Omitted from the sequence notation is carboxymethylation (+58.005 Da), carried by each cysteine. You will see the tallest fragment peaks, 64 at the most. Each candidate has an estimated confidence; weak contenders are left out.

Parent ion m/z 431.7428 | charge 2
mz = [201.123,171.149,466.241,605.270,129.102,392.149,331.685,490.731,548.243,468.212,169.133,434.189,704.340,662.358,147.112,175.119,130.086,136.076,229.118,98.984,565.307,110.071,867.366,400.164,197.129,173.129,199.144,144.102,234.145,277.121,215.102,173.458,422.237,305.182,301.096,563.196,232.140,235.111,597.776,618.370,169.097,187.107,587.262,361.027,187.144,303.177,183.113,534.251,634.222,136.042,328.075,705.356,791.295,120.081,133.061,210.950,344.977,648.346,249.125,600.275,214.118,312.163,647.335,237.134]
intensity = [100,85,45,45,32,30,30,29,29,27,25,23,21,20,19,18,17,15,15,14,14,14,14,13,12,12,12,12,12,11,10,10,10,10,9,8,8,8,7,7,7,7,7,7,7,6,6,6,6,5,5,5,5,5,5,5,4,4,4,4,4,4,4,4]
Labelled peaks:
136.076,imm(Y)
173.129,a2
175.119,y1
183.113,b2-H2O
201.123,b2
232.140,y2
303.177,y3
331.685,y6++
466.241,y4
565.307,y5
662.358,y6
Ranking:
#1 LSPVYAGR	secure, 99%
Formula: C39H63N11O11
Calculated mass: 861.4709 Da
Mass error: +0.2 ppm
Intensity explained: 28%
Backbone bonds with an ion: 6 of 7
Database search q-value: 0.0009

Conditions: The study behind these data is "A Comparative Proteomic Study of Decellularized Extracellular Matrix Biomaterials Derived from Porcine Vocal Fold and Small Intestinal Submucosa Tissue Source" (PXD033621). The material is from Sus scrofa. Digestion: trypsin. Data acquired on Orbitrap Fusion.